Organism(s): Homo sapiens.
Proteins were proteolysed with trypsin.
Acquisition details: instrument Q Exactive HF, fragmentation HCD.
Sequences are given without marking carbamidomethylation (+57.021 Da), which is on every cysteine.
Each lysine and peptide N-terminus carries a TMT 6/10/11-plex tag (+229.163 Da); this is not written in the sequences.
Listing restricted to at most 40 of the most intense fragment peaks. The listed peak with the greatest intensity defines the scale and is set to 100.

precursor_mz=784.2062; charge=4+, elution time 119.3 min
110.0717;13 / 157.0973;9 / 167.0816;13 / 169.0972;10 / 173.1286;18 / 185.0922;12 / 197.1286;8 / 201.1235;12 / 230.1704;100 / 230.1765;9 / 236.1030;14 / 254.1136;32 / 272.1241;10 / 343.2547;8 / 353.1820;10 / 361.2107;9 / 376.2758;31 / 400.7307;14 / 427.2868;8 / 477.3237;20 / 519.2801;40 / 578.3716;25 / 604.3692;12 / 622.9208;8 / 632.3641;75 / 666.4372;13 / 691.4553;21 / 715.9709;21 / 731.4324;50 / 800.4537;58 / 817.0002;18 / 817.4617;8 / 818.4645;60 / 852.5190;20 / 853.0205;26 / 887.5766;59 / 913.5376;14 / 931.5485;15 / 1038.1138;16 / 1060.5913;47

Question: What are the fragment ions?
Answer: 376.2758 [y1+] | 477.3237 [y2+] | 578.3716 [y3+] | 691.4553 [y4+] | 887.5766 [y6+] | 622.9208 [y7++] | 666.4372 [y8++] | 715.9709 [y9++] | 817.0002 [y11++] | 852.5190 [y12++] | 361.2107 [b1+] | 519.2801 [b3+] | 632.3641 [b4+] | 731.4324 [b5+] | 818.4645 [b6+] | 931.5485 [b7+] | 1060.5913 [b8+] | 800.4537 [b6-H2O+] | 913.5376 [b7-H2O+] | 604.3692 [a4+] | 157.0973 [internal PS-CO] | 167.0816 [internal PS-H2O] | 173.1286 [internal SL-CO] | 185.0922 [internal PS] | 197.1286 [internal PV] | 201.1235 [internal SL] | 254.1136 [internal PSS-H2O] | 272.1241 [internal PSS] | 230.1704 [intact tag] | 853.0205 [y12++ 13C]

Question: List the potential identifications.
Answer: {"MGTLVSLEPSSVASDVSKPVLTTK": 0.99}

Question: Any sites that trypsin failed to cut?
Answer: No site was missed.